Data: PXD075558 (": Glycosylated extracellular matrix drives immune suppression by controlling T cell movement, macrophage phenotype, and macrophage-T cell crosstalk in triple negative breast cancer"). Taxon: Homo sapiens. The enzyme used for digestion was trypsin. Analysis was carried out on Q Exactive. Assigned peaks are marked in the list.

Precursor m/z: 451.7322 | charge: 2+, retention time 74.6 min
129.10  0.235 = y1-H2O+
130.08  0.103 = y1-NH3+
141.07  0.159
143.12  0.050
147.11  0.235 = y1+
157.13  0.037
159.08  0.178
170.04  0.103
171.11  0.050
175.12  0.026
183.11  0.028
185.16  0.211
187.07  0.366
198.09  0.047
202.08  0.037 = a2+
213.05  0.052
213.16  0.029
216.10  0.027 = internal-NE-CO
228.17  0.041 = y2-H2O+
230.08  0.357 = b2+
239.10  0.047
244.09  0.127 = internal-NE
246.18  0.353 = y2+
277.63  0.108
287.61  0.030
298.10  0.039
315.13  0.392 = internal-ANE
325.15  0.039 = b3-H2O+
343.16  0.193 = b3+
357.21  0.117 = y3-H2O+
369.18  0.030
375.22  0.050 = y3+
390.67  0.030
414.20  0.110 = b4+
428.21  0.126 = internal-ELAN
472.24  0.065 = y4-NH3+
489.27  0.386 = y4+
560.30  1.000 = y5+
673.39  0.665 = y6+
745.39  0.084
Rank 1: (+43.01)-GELANEVK, probable, 85%
Molecular formula: C37H63N11O15
Calculated monoisotopic mass: 901.4505 Da
Error: -0.7 ppm
Explained intensity: 73%
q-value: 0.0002
Protein match: Myosin-9 (MYH9, P35579)
Species: Homo sapiens
Observed mass: 901.450 Da
Residues the ladder does not order: G1-E2